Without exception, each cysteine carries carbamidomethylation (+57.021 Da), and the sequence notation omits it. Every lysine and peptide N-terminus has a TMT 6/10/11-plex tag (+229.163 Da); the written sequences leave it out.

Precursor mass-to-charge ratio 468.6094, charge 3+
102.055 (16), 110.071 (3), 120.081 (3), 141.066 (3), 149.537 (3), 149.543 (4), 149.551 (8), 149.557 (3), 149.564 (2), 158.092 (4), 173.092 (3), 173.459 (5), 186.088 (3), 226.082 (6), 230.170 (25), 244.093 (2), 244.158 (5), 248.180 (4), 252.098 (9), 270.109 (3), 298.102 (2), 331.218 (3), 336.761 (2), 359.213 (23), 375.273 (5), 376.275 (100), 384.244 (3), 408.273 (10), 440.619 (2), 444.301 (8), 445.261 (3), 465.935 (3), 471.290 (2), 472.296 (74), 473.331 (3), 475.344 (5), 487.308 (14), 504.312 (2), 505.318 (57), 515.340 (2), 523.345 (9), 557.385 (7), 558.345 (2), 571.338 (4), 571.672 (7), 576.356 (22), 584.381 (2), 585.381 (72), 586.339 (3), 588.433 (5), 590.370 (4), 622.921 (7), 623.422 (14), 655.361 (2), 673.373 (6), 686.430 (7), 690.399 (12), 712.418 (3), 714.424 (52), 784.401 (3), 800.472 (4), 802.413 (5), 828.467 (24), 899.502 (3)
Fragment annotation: 376.275 y1+ +K; 505.318 y2+ +E; 576.356 y3+ +A; 690.399 y4+ +N; 359.213 b1+ +E; 472.296 b2+ +L; 585.381 b3+ +L; 714.424 b4+ +E; 828.467 b5+ +N; 899.502 b6+ +A; 487.308 y2-H2O+; 244.158 y2-H2O++; 558.345 y3-H2O+; 673.373 y4-NH3+; 802.413 y5-NH3+; 331.218 a1+; 444.301 a2+; 557.385 a3+; 686.430 a4+; 800.472 a5+; 158.092 internal NA-CO; 186.088 internal NA; 226.082 internal EN-H2O; 244.093 internal EN; 102.055 imm. E; 230.170 cleaved tag
Likeliest peptide: ELLENAEK
Reliability: toss-up
Close rivals: EIIENAEK - toss-up
Observed mass: 1402.806 Da

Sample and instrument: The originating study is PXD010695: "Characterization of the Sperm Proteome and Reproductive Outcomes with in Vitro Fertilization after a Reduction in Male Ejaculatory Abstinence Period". Derived from Homo sapiens. Sample conditions: material: sperm from semen; clinical group: normal. The digest was prepared with trypsin. Precursors were fragmented using HCD; instrument: Orbitrap Fusion.